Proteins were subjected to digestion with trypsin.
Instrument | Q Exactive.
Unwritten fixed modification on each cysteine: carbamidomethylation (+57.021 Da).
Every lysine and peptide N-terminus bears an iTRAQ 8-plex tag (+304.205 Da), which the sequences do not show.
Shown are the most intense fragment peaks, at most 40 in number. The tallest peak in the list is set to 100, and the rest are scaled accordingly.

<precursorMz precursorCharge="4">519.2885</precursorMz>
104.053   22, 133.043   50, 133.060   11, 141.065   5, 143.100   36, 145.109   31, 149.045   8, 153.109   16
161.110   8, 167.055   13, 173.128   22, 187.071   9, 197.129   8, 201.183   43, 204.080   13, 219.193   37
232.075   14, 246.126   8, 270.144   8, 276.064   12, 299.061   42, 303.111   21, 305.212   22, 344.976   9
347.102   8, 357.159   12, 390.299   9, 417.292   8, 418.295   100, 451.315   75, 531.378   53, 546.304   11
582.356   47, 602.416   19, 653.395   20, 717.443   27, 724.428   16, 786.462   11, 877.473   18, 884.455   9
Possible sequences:
#1 LLADCITVCAAMK, 99%
Explained intensity: 62% | Bond coverage: 10 of 12 | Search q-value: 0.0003 | Protein match: Beta globin (Q8JH87) | Protein positions: 105-117 | Taxon: Ctenopharyngodon idella
Ions assigned: 451.315 is y1+, 582.356 is y2+, 653.395 is y3+, 724.428 is y4+, 884.455 is y5+, 418.295 is b1+, 531.378 is b2+, 602.416 is b3+, 717.443 is b4+, 877.473 is b5+, 390.299 is a1+, 187.071 is internal-AD, 204.080 is internal-CA-CO, 232.075 is internal-CA, 276.064 is internal-DC, 303.111 is internal-CAA, 347.102 is internal-ADC, 104.053 is Imm-M, 133.043 is Imm-C(cam), 305.212 is intact tag